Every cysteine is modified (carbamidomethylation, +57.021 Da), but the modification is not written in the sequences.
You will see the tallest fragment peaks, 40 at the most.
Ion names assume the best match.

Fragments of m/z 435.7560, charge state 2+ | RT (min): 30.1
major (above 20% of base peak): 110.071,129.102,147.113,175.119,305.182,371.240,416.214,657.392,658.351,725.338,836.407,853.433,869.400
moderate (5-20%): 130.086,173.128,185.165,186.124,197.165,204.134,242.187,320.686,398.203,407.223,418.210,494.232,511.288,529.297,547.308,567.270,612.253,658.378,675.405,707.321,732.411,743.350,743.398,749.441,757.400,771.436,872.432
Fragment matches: y1-H2O at 129.102 | y6 at 658.351 | y1 at 147.113 | immonium H at 110.071 | y1-NH3 at 130.086 | a2 at 185.165 | y7 at 771.436
Best candidate: VLSSHTVK (good, 90%)
Molecular formula: C38H67N11O12
Precursor error: +0.4 ppm
Cleavages seen: 3 of 7
Neutral mass: 869.497 Da
Stretches of unproven order: S3-V7

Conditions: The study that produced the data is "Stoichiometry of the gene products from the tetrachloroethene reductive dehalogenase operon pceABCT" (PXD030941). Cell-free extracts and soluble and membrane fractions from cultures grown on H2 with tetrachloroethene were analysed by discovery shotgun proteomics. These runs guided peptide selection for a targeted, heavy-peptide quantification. enzyme=trypsin. Instrument: Orbitrap Exploris 480.